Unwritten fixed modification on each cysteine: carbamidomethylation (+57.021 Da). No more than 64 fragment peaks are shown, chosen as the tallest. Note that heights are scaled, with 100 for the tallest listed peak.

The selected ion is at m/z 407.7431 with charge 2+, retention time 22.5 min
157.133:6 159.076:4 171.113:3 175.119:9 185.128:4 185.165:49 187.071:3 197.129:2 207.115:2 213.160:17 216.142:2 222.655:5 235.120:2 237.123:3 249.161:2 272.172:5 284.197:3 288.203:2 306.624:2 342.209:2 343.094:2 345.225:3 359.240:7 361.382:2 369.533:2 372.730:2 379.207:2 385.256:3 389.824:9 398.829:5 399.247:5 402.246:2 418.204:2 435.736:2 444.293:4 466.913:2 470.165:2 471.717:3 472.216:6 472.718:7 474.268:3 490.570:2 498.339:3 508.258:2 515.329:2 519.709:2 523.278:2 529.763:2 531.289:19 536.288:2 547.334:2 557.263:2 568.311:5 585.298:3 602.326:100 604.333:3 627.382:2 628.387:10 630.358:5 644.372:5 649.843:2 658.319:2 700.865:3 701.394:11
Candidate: LVAGDALR
Confidence: high
Alternative assignments: none
PTMs: none | Calculated mass: 813.4709 Da | Precursor mass error: +1.0 ppm | Explained intensity: 63% | Source protein: phosphatidate phosphatase (TGME49_230690, S8F688) | Organism: Toxoplasma gondii | Neutral mass: 813.472 Da | Residues the ladder does not order: none
What each peak is: internal AL-CO at 157.133, internal DA-CO at 159.076, internal VA at 171.113, y1 at 175.119, internal AL at 185.128, a2 at 185.165, internal DA at 187.071, b2 at 213.160, b3 at 284.197, y2 at 288.203, y3 at 359.240, y4 at 474.268, y5 at 531.289, y6-NH3 at 585.298, y6 at 602.326, y7 at 701.394

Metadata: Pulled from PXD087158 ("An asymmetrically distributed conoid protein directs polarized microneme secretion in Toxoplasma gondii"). Sampled organism(s): Toxoplasma gondii ME49. Proximity-labelling proteomics in Toxoplasma gondii to map protein neighbourhoods of the inner conoid. CF5-TurboID samples were compared with cytosolic TurboID controls, and N- and C-terminal ICAT TurboID fusions were compared with matching controls, with two to three biological replicates each. The sample: extract: streptavidin enrichment of biotinylated proteins, in-gel tryptic digest. Digestion: trypsin.